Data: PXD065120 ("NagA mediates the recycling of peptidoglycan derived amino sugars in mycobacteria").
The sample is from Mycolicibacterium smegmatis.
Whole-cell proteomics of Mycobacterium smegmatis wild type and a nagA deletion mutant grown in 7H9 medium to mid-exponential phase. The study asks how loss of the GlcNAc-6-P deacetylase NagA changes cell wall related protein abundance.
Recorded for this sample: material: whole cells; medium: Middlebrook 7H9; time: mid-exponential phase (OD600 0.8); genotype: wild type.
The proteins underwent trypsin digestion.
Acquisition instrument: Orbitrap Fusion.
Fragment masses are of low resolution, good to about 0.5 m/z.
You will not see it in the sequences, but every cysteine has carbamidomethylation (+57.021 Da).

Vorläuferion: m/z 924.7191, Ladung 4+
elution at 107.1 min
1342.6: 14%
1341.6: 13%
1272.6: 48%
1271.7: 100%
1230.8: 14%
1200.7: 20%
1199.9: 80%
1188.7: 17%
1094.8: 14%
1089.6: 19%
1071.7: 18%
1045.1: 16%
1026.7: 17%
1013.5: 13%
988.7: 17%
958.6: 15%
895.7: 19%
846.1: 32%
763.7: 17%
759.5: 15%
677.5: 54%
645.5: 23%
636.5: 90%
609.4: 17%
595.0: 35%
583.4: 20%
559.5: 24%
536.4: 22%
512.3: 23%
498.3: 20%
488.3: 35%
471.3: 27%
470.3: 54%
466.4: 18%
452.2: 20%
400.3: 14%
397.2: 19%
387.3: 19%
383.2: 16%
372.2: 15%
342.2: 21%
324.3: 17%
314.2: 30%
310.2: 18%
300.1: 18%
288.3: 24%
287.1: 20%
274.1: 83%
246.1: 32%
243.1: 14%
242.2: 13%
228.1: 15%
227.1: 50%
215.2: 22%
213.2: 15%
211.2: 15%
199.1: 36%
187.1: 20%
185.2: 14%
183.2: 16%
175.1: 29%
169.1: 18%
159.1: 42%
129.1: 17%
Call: SWLTLPESTDPAPLVLWVHGGPLGSWNTWHWR - 99%
Elemental formula: C176H247N45O44; Theoretical neutral mass: 3694.8474 Da; Error: -0.0 ppm; Bond coverage: 13 of 31; Protein match: Peptidase S9, prolyl oligopeptidase (MSMEG_4633, A0R158); Position in protein: 414-445
Ions assigned:
y1	175.1
y3	498.3
y10	1342.6
y14²⁺	846.1
y15²⁺	895.7
y16²⁺	988.7
y17²⁺	1045.1
y18²⁺	1094.8
y20²⁺	1199.9
y23²⁺	1341.6
b2	274.1
b3	387.3
b4	488.3
b4-H2O	470.3
b5-H2O	583.4
a2	246.1
W immonium	159.1